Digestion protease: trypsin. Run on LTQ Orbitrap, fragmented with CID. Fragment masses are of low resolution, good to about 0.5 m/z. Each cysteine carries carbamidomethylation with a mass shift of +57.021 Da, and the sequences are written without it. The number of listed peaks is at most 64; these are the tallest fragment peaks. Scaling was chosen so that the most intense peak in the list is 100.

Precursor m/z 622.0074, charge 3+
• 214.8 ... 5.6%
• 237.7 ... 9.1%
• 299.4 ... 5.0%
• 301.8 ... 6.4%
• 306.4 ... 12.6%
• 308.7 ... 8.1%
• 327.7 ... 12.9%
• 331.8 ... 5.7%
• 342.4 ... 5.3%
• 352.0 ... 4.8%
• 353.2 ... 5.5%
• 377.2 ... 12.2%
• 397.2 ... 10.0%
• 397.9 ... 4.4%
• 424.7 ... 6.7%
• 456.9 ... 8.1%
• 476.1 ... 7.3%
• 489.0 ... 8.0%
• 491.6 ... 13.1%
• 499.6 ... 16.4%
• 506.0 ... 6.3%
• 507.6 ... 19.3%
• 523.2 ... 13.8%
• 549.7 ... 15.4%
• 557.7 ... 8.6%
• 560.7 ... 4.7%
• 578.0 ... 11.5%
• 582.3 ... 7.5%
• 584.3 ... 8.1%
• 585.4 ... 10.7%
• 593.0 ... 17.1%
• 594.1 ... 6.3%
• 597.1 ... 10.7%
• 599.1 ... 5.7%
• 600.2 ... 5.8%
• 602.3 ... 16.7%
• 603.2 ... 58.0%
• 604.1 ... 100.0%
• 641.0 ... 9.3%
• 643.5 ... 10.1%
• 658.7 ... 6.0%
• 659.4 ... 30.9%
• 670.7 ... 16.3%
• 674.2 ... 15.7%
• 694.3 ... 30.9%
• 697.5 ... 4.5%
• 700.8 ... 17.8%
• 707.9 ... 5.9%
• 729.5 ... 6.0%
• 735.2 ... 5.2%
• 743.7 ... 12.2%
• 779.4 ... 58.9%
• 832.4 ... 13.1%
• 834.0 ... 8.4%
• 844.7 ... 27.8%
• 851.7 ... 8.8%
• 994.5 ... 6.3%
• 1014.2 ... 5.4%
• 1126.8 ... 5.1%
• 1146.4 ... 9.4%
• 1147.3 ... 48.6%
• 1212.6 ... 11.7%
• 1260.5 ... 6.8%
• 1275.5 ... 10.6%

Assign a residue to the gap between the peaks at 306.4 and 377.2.
The interval measures 70.8 and matches alanine (A), residue mass 71.0.

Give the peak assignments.
ion	m/z
y2	306.4
y3	377.2
y4	476.1
y6	604.1
y8	832.4
y11++	603.2
b11	1260.5
b15++	779.4
b4-H2O	397.2
b6 or b12++	659.4

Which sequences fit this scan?
LTSIMLPLYDIGAVAMR (99%)

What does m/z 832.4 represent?
Identity of m/z 832.4: y8 - the last 8 residues (DIGAVAMR), charge 1+.